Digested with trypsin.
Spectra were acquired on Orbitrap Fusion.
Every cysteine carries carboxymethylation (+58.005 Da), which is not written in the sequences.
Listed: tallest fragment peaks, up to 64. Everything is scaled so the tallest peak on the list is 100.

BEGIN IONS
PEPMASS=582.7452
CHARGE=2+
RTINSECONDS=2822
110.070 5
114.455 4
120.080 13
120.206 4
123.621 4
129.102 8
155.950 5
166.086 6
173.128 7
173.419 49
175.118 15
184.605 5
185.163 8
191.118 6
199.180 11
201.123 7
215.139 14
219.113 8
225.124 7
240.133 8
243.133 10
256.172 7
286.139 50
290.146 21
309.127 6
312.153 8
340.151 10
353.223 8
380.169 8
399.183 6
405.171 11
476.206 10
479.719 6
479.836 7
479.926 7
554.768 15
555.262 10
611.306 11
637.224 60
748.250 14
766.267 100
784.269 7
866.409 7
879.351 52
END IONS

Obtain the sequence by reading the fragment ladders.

The neutral mass of the precursor (m/z 582.7452, 2+) is 1163.476 Da.

y series, reading in from the C-terminus, initial value water plus a proton (19.018):
y1 175.118: +156.100 = R
y2 290.146: +115.028 = D
y3 405.171: +115.025 = D
y4 476.206: +71.035 = A
y5 637.224: +161.018 = C(+58.01)
y6 766.267: +129.043 = E
y7 879.351: +113.084 = L/I
From: last y ion; to: whole peptide (MH+); difference: 285.13 = a gap (could be E + R, or V + W, in either order)

So far the sequence reads <gap 285.13>LECADDR, with masses in place of the unread parts. L = Leu or Ile.

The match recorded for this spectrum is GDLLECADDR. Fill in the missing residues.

GDL accounts for the 285.13 gap (calc. 285.132).
The whole peptide comes to 1163.476 Da, against 1163.476 measured.

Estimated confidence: 99%
Peak labels: 175.12 (y1), 215.14 (int LE-28), 225.12 (int LE-18), 243.13 (int LE), 286.14 (b3), 290.15 (y2), 405.17 (y3), 476.21 (y4), 637.22 (y5), 748.25 (y6-18), 766.27 (y6), 879.35 (y7)